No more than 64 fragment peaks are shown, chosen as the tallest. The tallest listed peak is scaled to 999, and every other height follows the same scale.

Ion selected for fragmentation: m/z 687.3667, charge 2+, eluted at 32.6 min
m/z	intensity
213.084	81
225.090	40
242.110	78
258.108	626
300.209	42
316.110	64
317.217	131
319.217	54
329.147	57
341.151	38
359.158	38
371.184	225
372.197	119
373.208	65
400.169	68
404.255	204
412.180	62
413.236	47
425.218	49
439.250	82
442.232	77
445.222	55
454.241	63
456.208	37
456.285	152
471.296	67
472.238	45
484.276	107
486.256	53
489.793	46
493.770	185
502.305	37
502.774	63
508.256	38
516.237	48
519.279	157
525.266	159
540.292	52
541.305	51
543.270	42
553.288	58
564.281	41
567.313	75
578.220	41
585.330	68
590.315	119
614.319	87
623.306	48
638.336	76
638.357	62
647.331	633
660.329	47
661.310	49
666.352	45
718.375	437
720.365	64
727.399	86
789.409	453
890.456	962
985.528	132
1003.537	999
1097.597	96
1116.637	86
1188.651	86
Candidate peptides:
1. DAAILTAAGAN(deam)SGLK | 0.99
Calculated monoisotopic mass: 1372.7198 Da
Mass error: -0.7 ppm
Bonds covered: 10 of 14
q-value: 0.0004
Protein match: OmpW family outer membrane cation channel (ompW, A0A0H3C811)
Protein positions: 46-60
Organism: Caulobacter vibrioides
Peak annotations:
- 258.11: b3
- 317.22: y3
- 404.26: y4
- 456.29: a5
- 484.28: b5
- 493.77: y11-NH3 2+
- 519.28: y5
- 567.31: b6-H2O
- 585.33: b6
- 590.32: y6
- 638.36: b7-H2O
- 647.33: y7
- 718.38: y8
- 727.40: b8
- 789.41: y9
- 890.46: y10
- 985.53: y11-H2O
- 1003.54: y11
- 1116.64: y12

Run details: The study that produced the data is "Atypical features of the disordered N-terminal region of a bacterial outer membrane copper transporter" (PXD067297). In terms of species, the sample is from Caulobacter vibrioides NA1000. The sample was digested using trypsin. What were the spectra measured on? timsTOF Pro.